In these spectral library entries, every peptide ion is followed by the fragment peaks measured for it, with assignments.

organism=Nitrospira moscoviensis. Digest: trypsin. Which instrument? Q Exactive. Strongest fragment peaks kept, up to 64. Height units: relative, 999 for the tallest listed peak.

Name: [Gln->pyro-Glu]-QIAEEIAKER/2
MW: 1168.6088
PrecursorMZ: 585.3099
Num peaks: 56
84.04 81
84.04 164 a1+
84.08 321 immonium K-NH3
86.10 999 immonium L/I
92.90 112
101.07 101 immonium Q
102.06 333 immonium E
108.95 74
117.58 92
119.79 78
120.08 162
129.10 269
130.09 107
136.08 248
140.49 82
147.11 186
157.13 125
173.09 117 internal-AE-CO
173.13 111
175.12 376 y1+
197.13 271 a2+
199.11 81
201.09 497 internal-AE
201.12 92
209.04 102
215.14 93
225.12 109 b2+
244.17 80
255.65 86
258.14 144 internal-KE
259.09 165 internal-EE
266.86 92
269.12 92
296.16 252 b3+
297.27 77
301.00 90
304.16 167 y2+
311.38 102
325.15 181
330.13 154 internal-AEE
353.78 81
419.73 92
425.20 170 b4+
428.73 153 y7-H2O++
432.26 248 y3+
473.25 100 y8++
503.29 606 y4+
583.36 100
616.37 337 y5+
648.33 111
678.36 91
706.02 103
729.39 156
745.41 330 y6+
747.39 231
874.45 200 y7+
Estimated probability: 0.99

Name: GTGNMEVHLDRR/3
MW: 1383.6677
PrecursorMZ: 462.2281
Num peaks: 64
96.04 35
104.05 43 immonium M
110.07 89 immonium H
112.09 38 immonium R-NH3
113.07 112
120.08 18
127.05 18
129.10 89
130.09 41
131.08 189 a2+
136.08 281
141.07 78 b2-H2O+
143.07 17
147.11 58
149.04 37
159.08 113 b2+
166.11 25 y2++
167.05 136
172.07 30
175.12 180 y1+
197.13 29
198.09 18 b3-H2O+
201.12 17
215.10 17
221.09 53
223.06 28
225.04 25
237.13 20
244.16 82
275.21 32
299.06 18
313.21 34 y2-H2O+
314.20 17 y2-NH3+
331.22 93 y2+
340.18 22 y5-NH3++
341.02 64
341.21 17
348.70 53 y5++
359.03 999
366.18 27 internal-EVH
371.19 32
389.73 36
397.79 26
398.23 81 y6++
406.71 104
415.81 36
418.22 17
429.09 222
444.22 19
445.12 19
453.75 30 y7-H2O++
528.27 74 y8++
542.30 17 y4-NH3+
585.29 56 y9++
586.32 19
604.79 22 y10-H2O++
605.30 52 y10-NH3++
613.80 160 y10++
679.36 17 y5-NH3+
681.40 46
715.36 33
758.47 41
812.42 25
896.39 22
Estimated probability: 0.99

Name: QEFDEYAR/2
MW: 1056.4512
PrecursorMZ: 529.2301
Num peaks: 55
75.26 131
84.04 291 immonium E-H2O
84.08 260
86.10 869
92.92 105
98.22 91
101.07 194 a1+
101.91 93
102.05 297 immonium E
107.06 93
110.07 113
111.08 95
111.82 99
112.96 108
115.09 102
117.46 95
117.60 143
120.08 999 immonium F
129.06 134
129.10 291
136.06 268
136.07 107 immonium Y
139.27 106
140.46 107
144.57 107
147.11 135
150.22 105
159.08 122
171.15 228
175.12 399 y1+
187.14 210
195.08 157
212.10 423
215.14 175
230.11 121 a2+
240.10 232 b2-H2O+
240.72 102
241.08 104 b2-NH3+
243.13 164
246.15 118 y2+
267.89 110
288.20 222
301.06 102
353.67 107
381.80 133
409.21 230 y3+
483.54 145
520.22 220 prec-H2O++
538.26 365 y4+
653.28 293 y5+
678.00 107
775.44 116
800.35 253 y6+
818.87 127
836.23 135
Estimated probability: 0.99

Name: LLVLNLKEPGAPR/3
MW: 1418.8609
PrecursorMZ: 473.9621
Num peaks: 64
99.04 217
101.07 65
102.09 602
109.07 56
110.07 112
120.08 177
123.08 174
123.12 62
129.10 855
130.07 48
130.09 155
132.10 121
136.08 125
137.10 49
141.10 90
143.12 78
147.11 445
157.13 64
161.08 53
173.13 79
175.12 155 y1+
183.11 55
183.15 165
184.17 57
185.17 388
187.14 374
191.07 59
195.14 75
199.18 890 a2+
200.14 152
213.16 257
215.14 797
219.09 72
226.12 52 internal-PGA
227.18 384 b2+
228.13 258
240.13 46
242.19 230
255.15 121 y2-NH3+
260.20 964
272.17 124 y2+
305.10 53
305.17 48
307.11 67
327.20 270 internal-VLN
328.23 109
339.20 53
341.22 75 internal-LNL
373.28 72
400.23 86 y4+
440.29 57 internal-LVLN
491.28 90 y9++
497.28 999 y5+
523.30 45
547.82 98 y10++
597.35 46 y11++
608.31 70 y6-H2O+
626.33 314 y6+
647.31 48
754.42 317 y7+
867.51 111 y8+
868.50 52
981.54 134 y9+
982.56 76
Estimated probability: 0.99